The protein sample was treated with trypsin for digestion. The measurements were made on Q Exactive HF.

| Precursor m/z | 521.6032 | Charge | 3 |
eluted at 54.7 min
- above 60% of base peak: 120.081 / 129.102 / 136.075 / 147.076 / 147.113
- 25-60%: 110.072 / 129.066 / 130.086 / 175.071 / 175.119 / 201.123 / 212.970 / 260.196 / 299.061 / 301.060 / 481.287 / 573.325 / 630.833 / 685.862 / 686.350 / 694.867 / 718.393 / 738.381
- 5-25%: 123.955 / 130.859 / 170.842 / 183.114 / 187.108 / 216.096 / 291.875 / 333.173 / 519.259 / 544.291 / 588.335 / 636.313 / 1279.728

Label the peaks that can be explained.
147.113 y1 +K | 260.196 y2 +L | 718.393 y6 | 573.325 y10 2+ | 630.833 y11 2+ +D | 694.867 y12 2+ +Q | 738.381 y13 2+ +S | 175.071 b2 +SS | 129.102 y1-H2O | 130.086 y1-NH3 | 685.862 y12-H2O 2+ | 686.350 y12-NH3 2+ | 147.076 a2

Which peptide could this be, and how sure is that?
SSQDDLAKLESELK - high, 99%

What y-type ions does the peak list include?
y1, y2, y6, y10, y11, y12 and y13.

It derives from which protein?
Golgin B1 (GOLGB1, A0AAA9SMB5), residues 2312 to 2325.

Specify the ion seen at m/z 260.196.
For m/z 260.196, the assignment is y2: the last 2 residues (LK), charge 1+.

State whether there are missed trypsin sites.
The count is 1, after K8.